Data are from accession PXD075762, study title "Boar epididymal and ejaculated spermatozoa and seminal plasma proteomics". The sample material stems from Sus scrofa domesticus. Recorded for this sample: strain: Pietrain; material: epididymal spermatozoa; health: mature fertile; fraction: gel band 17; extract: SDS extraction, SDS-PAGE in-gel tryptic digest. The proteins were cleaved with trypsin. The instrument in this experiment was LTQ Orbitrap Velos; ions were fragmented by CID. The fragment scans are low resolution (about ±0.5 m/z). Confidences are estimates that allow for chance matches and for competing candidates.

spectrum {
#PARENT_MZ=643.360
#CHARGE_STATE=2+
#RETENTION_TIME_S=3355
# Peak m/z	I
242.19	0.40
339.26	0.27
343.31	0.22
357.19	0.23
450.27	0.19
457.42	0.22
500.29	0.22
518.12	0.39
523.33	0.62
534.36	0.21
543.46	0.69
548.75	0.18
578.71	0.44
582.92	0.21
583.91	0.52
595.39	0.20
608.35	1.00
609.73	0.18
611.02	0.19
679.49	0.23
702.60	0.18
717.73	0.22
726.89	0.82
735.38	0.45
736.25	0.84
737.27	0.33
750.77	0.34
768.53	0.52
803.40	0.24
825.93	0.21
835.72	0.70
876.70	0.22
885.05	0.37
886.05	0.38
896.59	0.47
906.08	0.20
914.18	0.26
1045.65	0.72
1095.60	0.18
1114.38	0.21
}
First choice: IQQLTALGAAQAT
Probability correct: 99%
PTMs: none | Molecular formula: C55H96N16O19 | Monoisotopic mass: 1284.7038 Da | Intensity explained: 18% | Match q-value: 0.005 | Protein: Prefoldin subunit 5 (PFDN5, A0A4X1WBA6) | Position in protein: 139-151 | Organism: Sus scrofa | Specificity: one end was not made by the enzyme | Stretches of unproven order: I1-Q2, Q3-L4, A6-L7, G8-A9, A10-Q11, A12-T13
Peaks accounted for: 518.12 y6; 702.60 y8 +AL; 803.40 y9 +T; 242.19 b2 +IQ; 768.53 b7; 896.59 b9 +GA; 1095.60 b11 +AQ; 500.29 y6-H2O